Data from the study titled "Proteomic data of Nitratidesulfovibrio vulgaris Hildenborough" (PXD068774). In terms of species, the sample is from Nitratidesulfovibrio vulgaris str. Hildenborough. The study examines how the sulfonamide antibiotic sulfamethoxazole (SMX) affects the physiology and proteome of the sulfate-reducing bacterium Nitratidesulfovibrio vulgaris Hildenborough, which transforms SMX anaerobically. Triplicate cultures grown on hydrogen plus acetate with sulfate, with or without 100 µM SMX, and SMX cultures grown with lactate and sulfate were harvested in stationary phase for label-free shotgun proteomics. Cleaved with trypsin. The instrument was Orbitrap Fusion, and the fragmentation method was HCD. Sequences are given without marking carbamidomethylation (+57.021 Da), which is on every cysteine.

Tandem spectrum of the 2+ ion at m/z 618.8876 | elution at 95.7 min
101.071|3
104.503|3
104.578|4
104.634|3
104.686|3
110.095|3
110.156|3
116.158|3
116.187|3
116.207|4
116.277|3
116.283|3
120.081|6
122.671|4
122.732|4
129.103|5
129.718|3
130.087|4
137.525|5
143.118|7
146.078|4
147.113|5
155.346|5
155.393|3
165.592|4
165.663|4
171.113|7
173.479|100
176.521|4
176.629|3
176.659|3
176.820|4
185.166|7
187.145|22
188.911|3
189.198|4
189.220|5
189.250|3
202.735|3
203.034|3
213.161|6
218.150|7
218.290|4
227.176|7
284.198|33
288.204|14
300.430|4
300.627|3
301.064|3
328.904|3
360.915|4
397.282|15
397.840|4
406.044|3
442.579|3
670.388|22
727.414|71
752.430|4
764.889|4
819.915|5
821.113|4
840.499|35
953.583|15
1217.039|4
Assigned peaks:
288.204 y2 +IR
670.388 y6
727.414 y7 +G
840.499 y8 +L
953.583 y9 +L
171.113 b2 +AV
284.198 b3 +I
397.282 b4 +L
143.118 a2
185.166 internal-VI-28
213.161 internal-VI
227.176 internal-IL
Hits:
- AVILLGPLGDIR (prob. 99%)
Modified residues: none; Monoisotopic mass: 1235.7602 Da; Bond coverage: 6 of 11; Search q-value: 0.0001